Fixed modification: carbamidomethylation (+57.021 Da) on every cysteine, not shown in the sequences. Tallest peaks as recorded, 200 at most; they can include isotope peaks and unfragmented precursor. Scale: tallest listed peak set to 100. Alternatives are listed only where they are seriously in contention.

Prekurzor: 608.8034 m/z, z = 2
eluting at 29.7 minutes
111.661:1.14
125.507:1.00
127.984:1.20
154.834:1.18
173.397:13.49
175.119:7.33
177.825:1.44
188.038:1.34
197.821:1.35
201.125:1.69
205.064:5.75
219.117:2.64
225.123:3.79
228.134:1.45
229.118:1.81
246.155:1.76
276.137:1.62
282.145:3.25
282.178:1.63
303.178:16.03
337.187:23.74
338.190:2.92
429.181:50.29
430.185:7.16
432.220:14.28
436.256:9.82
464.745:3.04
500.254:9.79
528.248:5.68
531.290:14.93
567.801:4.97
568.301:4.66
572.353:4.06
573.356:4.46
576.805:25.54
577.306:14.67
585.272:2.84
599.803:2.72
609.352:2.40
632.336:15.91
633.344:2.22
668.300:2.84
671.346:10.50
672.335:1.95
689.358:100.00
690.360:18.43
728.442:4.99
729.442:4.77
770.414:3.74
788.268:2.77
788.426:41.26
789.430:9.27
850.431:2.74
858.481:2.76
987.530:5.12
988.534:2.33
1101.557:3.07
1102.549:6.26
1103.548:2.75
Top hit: (pyro)-QLGM(ox)VGTVEQR [0.99]
Molecular formula: C50H85N15O18S; Monoisotopic mass: 1215.5918 Da; Precursor error: +0.4 ppm; Protein: Transcriptional regulator YqjI (yqjI, A0A0D8FT50); Residues: 155-165; Protein's organism: Ferrimicrobium acidiphilum; Neutral mass: 1215.592 Da; Order not shown by the fragments: Q1-L2
Interpreted peaks: 175.119 -> y1; 201.125 -> internal TV; 205.064 -> internal GM(ox); 225.123 -> b2; 229.118 -> internal VE; 282.145 -> b3; 303.178 -> y2; 429.181 -> b4; 430.185 -> b4 isotope; 432.220 -> y3; 500.254 -> a5; 528.248 -> b5; 531.290 -> y4; 576.805 -> parent-CH4SO^2+; 577.306 -> parent-CH4SO^2+ isotope; 585.272 -> b6; 599.803 -> parent-H2O^2+; 632.336 -> y5; 633.344 -> y5 isotope; 671.346 -> y6-H2O; 672.335 -> y6-NH3; 689.358 -> y6; 690.360 -> y6 isotope; 770.414 -> y7-H2O; 788.426 -> y7; 789.430 -> y7 isotope; 850.431 -> b9-CH4SO

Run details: This one is from Ferrimicrobium acidiphilum DSM 19497. Sample conditions: run type: fraction series; strain: DSM 19497; material: cells; fraction: basic reverse phase fraction 05. The proteins underwent trypsin digestion. Instrument: Orbitrap Fusion, HCD.